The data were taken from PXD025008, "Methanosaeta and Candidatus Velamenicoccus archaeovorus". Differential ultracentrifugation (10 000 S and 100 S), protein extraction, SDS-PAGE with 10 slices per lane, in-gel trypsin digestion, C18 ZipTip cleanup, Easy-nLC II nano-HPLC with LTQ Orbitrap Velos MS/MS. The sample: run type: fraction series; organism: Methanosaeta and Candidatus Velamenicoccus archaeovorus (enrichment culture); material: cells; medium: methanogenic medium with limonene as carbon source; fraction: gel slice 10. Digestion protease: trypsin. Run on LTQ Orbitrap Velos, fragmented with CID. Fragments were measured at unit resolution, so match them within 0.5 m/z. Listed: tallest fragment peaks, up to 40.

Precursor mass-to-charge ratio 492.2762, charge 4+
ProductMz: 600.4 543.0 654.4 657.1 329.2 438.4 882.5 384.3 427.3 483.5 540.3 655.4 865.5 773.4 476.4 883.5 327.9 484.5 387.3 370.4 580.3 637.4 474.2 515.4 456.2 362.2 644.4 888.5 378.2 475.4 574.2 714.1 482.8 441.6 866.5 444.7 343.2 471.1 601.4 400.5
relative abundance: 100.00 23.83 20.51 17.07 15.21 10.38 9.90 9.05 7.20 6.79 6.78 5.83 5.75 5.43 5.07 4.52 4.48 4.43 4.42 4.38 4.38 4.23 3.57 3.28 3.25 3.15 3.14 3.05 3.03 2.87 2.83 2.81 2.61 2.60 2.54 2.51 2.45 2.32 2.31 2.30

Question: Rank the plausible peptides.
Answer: IDVVLNIDVPDEELVKR (confidence 99%)

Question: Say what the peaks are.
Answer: y8^3 = 329.2, y3-H2O or b7^2 = 384.3, b4 = 427.3, y11^3 = 438.4, y4 = 515.4, b5 = 540.3, y9^2 = 543.0, y10^2 = 600.4, b6-NH3 = 637.4, y5 = 644.4, b6 = 654.4, b6 isotope = 655.4, y11^2 = 657.1, y6 = 773.4, b8-NH3 = 865.5, b8-NH3 isotope = 866.5, b8 = 882.5, b8 isotope = 883.5, y7 = 888.5